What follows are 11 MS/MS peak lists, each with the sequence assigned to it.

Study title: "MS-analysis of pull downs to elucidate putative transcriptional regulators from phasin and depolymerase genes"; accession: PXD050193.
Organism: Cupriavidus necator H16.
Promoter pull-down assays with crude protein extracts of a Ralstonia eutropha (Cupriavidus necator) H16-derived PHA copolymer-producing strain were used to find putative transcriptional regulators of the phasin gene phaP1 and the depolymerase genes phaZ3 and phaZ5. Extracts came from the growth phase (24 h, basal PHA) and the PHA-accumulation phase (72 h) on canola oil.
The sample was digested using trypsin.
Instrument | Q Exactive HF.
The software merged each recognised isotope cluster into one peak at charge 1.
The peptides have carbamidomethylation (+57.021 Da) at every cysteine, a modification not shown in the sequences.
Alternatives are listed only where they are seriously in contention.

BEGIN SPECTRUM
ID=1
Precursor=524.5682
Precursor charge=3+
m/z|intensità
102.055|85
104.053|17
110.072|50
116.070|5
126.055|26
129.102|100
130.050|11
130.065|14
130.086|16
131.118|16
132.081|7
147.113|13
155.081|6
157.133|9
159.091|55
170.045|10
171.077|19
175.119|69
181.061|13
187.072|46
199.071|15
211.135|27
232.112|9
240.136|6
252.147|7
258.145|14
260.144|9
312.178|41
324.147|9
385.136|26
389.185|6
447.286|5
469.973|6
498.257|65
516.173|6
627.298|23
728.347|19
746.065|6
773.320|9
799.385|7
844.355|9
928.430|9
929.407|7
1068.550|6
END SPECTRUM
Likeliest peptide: (pyro)-QSGEMKEATEWHR (confidence 99%)
Theoretical neutral mass: 1570.6834 Da | Precursor mass error: -0.4 ppm | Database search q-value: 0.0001 | Residues the ladder does not order: Q1-S2, G3-E4
Fragment matches: [(102.06, "immonium E"), (104.05, "immonium M"), (110.07, "immonium H"), (159.09, "immonium W"), (171.08, "a2"), (175.12, "y1"), (181.06, "b2-18"), (187.07, "int(GE)"), (199.07, "b2"), (240.14, "int(KE-18)"), (258.15, "int(KE)"), (260.14, "int(MK)"), (312.18, "y2"), (324.15, "int(WH)"), (385.14, "b4"), (389.19, "int(EMK)"), (498.26, "y3"), (516.17, "b5"), (627.30, "y4"), (728.35, "y5"), (773.32, "b7"), (799.39, "y6"), (844.36, "b8"), (928.43, "y7")]

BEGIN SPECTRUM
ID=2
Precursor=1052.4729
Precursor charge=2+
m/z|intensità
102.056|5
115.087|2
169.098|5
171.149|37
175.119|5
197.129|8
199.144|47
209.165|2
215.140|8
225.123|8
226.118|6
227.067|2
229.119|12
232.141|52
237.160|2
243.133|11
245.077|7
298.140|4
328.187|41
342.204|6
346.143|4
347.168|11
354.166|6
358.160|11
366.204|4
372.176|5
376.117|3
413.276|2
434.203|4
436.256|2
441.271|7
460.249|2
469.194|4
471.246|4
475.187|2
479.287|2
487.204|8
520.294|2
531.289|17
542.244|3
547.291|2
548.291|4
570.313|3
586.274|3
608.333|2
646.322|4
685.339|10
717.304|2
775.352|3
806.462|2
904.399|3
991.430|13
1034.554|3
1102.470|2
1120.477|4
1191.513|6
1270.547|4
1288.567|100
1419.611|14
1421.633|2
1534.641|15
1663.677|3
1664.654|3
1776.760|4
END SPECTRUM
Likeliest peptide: VVELEDMPAESEEDAIDGR (confidence 99%)
Theoretical neutral mass: 2102.9314 Da | Precursor mass error: -0.1 ppm | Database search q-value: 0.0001 | Residues the ladder does not order: none
Fragment matches: [(102.06, "immonium E"), (169.10, "int(PA)"), (171.15, "a2"), (175.12, "y1"), (199.14, "b2"), (215.14, "int(EL-28)"), (225.12, "int(EL-18)"), (227.07, "int(ED-18)"), (229.12, "int(VE)"), (232.14, "y2"), (243.13, "int(EL)"), (245.08, "int(ED)"), (298.14, "int(PAE)"), (328.19, "b3"), (342.20, "int(VEL)"), (347.17, "y3"), (354.17, "int(ELE-18)"), (358.16, "int(LED)"), (372.18, "int(ELE)"), (376.12, "int(EDM)"), (413.28, "a4"), (441.27, "b4"), (460.25, "y4"), (471.25, "int(VELE)"), (487.20, "int(ELED)"), (531.29, "y5"), (570.31, "b5"), (646.32, "y6"), (685.34, "b6"), (775.35, "y7"), (904.40, "y8"), (991.43, "y9"), (1102.47, "y10-18"), (1120.48, "y10"), (1191.51, "y11"), (1270.55, "y12-18"), (1288.57, "y12"), (1419.61, "y13"), (1534.64, "y14"), (1663.68, "y15"), (1776.76, "y16")]

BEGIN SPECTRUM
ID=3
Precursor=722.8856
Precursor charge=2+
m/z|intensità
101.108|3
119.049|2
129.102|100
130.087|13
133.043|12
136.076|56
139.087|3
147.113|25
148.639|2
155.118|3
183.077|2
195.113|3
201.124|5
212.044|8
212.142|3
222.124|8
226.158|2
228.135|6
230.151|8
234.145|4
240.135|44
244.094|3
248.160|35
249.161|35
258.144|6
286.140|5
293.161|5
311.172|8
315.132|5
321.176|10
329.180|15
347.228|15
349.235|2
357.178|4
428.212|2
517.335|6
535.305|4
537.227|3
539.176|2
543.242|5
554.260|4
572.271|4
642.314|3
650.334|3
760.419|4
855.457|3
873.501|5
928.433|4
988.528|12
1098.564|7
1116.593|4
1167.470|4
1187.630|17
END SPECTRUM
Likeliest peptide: EKAQDLQDAVVTK (confidence 99%)
Theoretical neutral mass: 1443.7569 Da | Precursor mass error: -0.2 ppm | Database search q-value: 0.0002 | Residues the ladder does not order: E1-K2, Q7-D8, A9-V10
Fragment matches: [(101.11, "immonium K"), (129.10, "y1-18"), (130.09, "y1-17"), (147.11, "y1"), (201.12, "int(VT)"), (230.15, "a2"), (240.14, "b2-18"), (244.09, "int(QD)"), (248.16, "y2"), (258.14, "b2"), (286.14, "int(DAV)"), (311.17, "b3-18"), (315.13, "int(AQD)"), (329.18, "b3"), (347.23, "y3"), (357.18, "int(QDL)"), (428.21, "int(AQDL)"), (517.34, "y5"), (554.26, "b5-18"), (572.27, "b5"), (760.42, "y7"), (873.50, "y8"), (928.43, "b8"), (988.53, "y9"), (1116.59, "y10"), (1187.63, "y11")]

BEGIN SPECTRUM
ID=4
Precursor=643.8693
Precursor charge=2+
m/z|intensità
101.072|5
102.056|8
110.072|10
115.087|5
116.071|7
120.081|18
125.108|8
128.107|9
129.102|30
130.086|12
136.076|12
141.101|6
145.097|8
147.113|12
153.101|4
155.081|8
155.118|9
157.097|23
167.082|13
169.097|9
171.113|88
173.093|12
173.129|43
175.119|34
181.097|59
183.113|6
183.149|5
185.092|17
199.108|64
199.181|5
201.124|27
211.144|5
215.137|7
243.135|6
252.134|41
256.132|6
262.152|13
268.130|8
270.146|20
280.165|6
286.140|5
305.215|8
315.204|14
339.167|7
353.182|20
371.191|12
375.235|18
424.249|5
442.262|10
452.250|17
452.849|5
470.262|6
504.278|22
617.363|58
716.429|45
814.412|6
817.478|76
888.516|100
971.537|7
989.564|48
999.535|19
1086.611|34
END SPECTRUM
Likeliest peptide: LSPTATVIELSR (confidence 99%)
Theoretical neutral mass: 1285.7242 Da | Precursor mass error: -0.1 ppm | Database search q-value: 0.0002 | Residues the ladder does not order: L1-S2
Fragment matches: [(102.06, "immonium E"), (145.10, "int(TA-28)"), (155.08, "int(TA-18)"), (157.10, "int(SP-28)"), (167.08, "int(SP-18)"), (171.11, "int(PT-28)"), (173.09, "int(TA)"), (173.13, "a2"), (175.12, "y1"), (181.10, "int(PT-18)"), (183.11, "b2-18"), (185.09, "int(SP)"), (199.11, "int(PT)"), (201.12, "b2"), (215.14, "int(IE-28)"), (243.14, "int(IE)"), (252.13, "int(PTA-18)"), (262.15, "y2"), (268.13, "int(SPT-18)"), (270.15, "int(PTA)"), (280.17, "b3-18"), (286.14, "int(SPT)"), (371.19, "int(PTAT)"), (375.24, "y3"), (452.25, "b5-18"), (470.26, "b5"), (504.28, "y4"), (617.36, "y5"), (716.43, "y6"), (817.48, "y7"), (888.52, "y8"), (989.56, "y9"), (1086.61, "y10")]

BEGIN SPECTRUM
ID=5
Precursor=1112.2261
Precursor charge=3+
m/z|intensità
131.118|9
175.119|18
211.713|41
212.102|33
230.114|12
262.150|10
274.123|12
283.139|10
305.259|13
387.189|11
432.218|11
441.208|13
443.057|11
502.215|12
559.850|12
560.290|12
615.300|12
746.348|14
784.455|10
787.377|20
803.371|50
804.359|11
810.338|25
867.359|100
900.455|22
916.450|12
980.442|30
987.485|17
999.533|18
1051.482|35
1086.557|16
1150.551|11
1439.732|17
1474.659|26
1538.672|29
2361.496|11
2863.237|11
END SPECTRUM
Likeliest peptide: LCGSGLQAIVSAAQTILLGDTDVAIGGGAESM(ox)SR (confidence 90%)
Theoretical neutral mass: 3333.6545 Da | Precursor mass error: +0.6 ppm | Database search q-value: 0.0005 | Residues the ladder does not order: L1-C2, G3-A8, A12-L18, G19-D22, G27-M32
Fragment matches: [(175.12, "y1"), (212.10, "int(QT-18)"), (230.11, "int(QT)"), (262.15, "y2"), (274.12, "b2"), (387.19, "int(LGDT)"), (432.22, "y4-64"), (787.38, "b8"), (810.34, "y8"), (867.36, "y9"), (900.46, "b9"), (916.45, "y10-64"), (980.44, "y10"), (987.49, "y11-64"), (999.53, "b10"), (1051.48, "y11"), (1086.56, "b11"), (1150.55, "y12"), (1439.73, "b15-18"), (1538.67, "y16")]

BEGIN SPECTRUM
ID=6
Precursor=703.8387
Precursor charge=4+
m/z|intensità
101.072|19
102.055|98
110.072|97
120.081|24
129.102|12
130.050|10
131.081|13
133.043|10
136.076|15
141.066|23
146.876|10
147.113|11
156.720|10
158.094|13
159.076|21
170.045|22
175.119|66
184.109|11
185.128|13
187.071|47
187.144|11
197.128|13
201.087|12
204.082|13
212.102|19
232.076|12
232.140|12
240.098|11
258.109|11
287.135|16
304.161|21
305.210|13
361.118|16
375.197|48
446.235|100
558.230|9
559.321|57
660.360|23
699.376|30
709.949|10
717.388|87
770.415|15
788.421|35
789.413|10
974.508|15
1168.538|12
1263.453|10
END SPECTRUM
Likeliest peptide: CAESHTGQALIHYDAALGEAGTLAAER (confidence 90%)
Theoretical neutral mass: 2811.3246 Da | Precursor mass error: +0.4 ppm | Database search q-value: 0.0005 | Residues the ladder does not order: C1-A2, S4-I11, H12-L17, G18-E19
Fragment matches: [(101.07, "immonium Q"), (102.06, "immonium E"), (110.07, "immonium H"), (131.08, "int(TG-28)"), (133.04, "a1"), (136.08, "immonium Y"), (141.07, "int(TG-18)"), (158.09, "y1-17"), (159.08, "int(TG)"), (175.12, "y1"), (185.13, "int(AL)"), (187.07, "int(DA)"), (201.09, "int(AE)"), (204.08, "a2"), (232.08, "b2"), (258.11, "int(DAA)"), (287.14, "y2-17"), (304.16, "y2"), (361.12, "b3"), (375.20, "y3"), (446.24, "y4"), (559.32, "y5"), (660.36, "y6"), (699.38, "y7-18"), (717.39, "y7"), (770.42, "y8-18"), (788.42, "y8"), (974.51, "y10"), (1168.54, "b11")]

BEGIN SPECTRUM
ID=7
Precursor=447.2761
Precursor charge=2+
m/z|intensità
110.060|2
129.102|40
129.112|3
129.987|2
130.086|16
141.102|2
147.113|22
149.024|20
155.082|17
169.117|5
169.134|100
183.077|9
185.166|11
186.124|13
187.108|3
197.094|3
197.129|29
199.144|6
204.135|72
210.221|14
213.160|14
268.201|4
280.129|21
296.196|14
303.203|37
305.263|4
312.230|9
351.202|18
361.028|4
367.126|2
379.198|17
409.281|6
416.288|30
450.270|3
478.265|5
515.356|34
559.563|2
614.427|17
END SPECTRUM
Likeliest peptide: (pyro)-QAPVVLVGK (confidence 99%)
Theoretical neutral mass: 892.5382 Da | Precursor mass error: -0.6 ppm | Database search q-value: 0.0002 | Residues the ladder does not order: Q1-A2
Fragment matches: [(129.10, "y1-18"), (130.09, "y1-17"), (147.11, "y1"), (155.08, "a2"), (169.13, "int(PV-28)"), (183.08, "b2"), (185.17, "int(VL-28)"), (186.12, "y2-18"), (187.11, "y2-17"), (197.13, "int(PV)"), (199.14, "int(VV)"), (204.14, "y2"), (213.16, "int(VL)"), (280.13, "b3"), (296.20, "int(PVV)"), (303.20, "y3"), (312.23, "int(VVL)"), (351.20, "a4"), (379.20, "b4"), (409.28, "int(PVVL)"), (416.29, "y4"), (450.27, "a5"), (478.27, "b5"), (515.36, "y5"), (614.43, "y6")]

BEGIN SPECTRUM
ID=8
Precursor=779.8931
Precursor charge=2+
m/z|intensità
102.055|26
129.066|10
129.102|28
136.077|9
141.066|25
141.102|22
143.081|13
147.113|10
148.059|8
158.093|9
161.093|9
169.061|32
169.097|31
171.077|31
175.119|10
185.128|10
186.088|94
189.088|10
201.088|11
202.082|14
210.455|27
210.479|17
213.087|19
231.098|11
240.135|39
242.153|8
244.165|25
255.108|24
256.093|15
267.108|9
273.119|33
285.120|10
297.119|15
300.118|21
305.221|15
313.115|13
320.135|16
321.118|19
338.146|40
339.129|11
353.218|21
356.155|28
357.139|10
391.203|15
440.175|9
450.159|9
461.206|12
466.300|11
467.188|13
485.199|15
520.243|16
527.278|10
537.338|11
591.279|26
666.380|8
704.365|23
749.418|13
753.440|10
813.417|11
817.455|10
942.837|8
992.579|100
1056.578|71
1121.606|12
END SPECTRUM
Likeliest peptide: ANSTEPAAILAEM(ox)PK (confidence 99%)
Theoretical neutral mass: 1557.7709 Da | Precursor mass error: +0.5 ppm | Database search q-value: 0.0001 | Residues the ladder does not order: A1-N2, T4-E5, P6-A8
Fragment matches: [(102.06, "immonium E"), (129.10, "y1-18"), (147.11, "y1"), (158.09, "a2"), (169.06, "b2-17"), (186.09, "b2"), (240.14, "int(PAA)"), (244.17, "y2"), (255.11, "b3-18"), (256.09, "b3-17"), (273.12, "b3"), (353.22, "int(PAAI)"), (356.16, "b4-18"), (357.14, "b4-17"), (391.20, "y3"), (461.21, "int(LAEM(ox))"), (466.30, "int(PAAIL)"), (485.20, "b5-18"), (520.24, "y4"), (537.34, "int(PAAILA)"), (591.28, "y5"), (704.37, "y6"), (817.46, "y7"), (992.58, "y10-64"), (1056.58, "y10")]

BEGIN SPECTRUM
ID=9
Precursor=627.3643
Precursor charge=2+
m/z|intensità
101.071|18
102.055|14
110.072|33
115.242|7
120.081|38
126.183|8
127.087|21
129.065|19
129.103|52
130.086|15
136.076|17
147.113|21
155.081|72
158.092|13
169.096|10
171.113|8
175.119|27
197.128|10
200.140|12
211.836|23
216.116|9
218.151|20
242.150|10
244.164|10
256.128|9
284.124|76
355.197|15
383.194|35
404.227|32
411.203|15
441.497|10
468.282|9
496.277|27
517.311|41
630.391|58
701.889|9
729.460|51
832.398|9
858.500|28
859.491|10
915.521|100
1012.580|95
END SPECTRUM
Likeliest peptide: AGLPGEVLIQTR (confidence 99%)
Theoretical neutral mass: 1252.7139 Da | Precursor mass error: +0.1 ppm | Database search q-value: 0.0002 | Residues the ladder does not order: A1-G2, Q10-T11
Fragment matches: [(101.07, "a2"), (102.06, "immonium E"), (127.09, "int(PG-28)"), (129.07, "b2"), (155.08, "int(PG)"), (158.09, "y1-17"), (171.11, "int(GL)"), (175.12, "y1"), (242.15, "b3"), (284.12, "int(PGE)"), (383.19, "int(PGEV)"), (404.23, "y3"), (496.28, "int(PGEVL)"), (517.31, "y4"), (630.39, "y5"), (729.46, "y6"), (858.50, "y7"), (915.52, "y8"), (1012.58, "y9")]

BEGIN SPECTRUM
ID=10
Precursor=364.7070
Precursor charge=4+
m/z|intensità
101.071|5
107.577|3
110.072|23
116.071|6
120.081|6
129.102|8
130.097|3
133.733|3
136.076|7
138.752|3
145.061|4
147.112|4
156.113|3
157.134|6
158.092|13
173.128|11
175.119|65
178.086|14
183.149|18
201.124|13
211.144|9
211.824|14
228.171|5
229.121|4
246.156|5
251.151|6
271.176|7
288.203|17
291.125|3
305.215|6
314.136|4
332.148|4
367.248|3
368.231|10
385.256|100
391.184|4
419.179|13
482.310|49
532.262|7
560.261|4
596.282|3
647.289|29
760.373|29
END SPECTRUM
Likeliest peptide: ISGHHLDITPPLR (confidence 99%)
Theoretical neutral mass: 1454.7994 Da | Precursor mass error: -0.3 ppm | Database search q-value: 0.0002 | Residues the ladder does not order: I1-S2, G3-H5, L6-D7, I8-T9
Fragment matches: [(110.07, "immonium H"), (145.06, "int(SG)"), (158.09, "y1-17"), (173.13, "a2"), (175.12, "y1"), (183.15, "int(PL-28)"), (201.12, "b2"), (211.14, "int(PL)"), (251.15, "int(HL)"), (271.18, "y2-17"), (288.20, "y2"), (332.15, "int(GHH)"), (367.25, "y3-18"), (368.23, "y3-17"), (385.26, "y3"), (419.18, "int(SGHH)"), (482.31, "y4"), (532.26, "b5"), (760.37, "b7")]

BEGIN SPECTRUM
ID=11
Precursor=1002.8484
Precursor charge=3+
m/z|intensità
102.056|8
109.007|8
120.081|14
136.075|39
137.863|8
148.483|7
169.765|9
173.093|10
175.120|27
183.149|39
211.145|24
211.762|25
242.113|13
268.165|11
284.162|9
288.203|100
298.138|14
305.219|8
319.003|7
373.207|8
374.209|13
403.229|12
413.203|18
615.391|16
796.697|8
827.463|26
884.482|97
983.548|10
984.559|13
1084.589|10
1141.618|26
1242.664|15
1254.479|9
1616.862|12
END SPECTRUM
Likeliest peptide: ATLSFSDGSPSVELPIYTGTVGPDVIDIR (confidence 90%)
Theoretical neutral mass: 3005.5233 Da | Precursor mass error: +0.0 ppm | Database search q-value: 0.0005 | Residues the ladder does not order: A1-T2, L3-S4, F5-Y17, P23-I26
Fragment matches: [(102.06, "immonium E"), (120.08, "immonium F"), (136.08, "immonium Y"), (173.09, "b2"), (175.12, "y1"), (183.15, "int(LP-28)"), (211.15, "int(LP)"), (242.11, "int(GSP)"), (268.17, "b3-18"), (284.16, "int(PSV)"), (288.20, "y2"), (373.21, "b4"), (374.21, "int(PIY)"), (403.23, "y3"), (413.20, "int(PSVE)"), (827.46, "y7"), (884.48, "y8"), (983.55, "y9"), (1084.59, "y10"), (1141.62, "y11"), (1242.66, "y12")]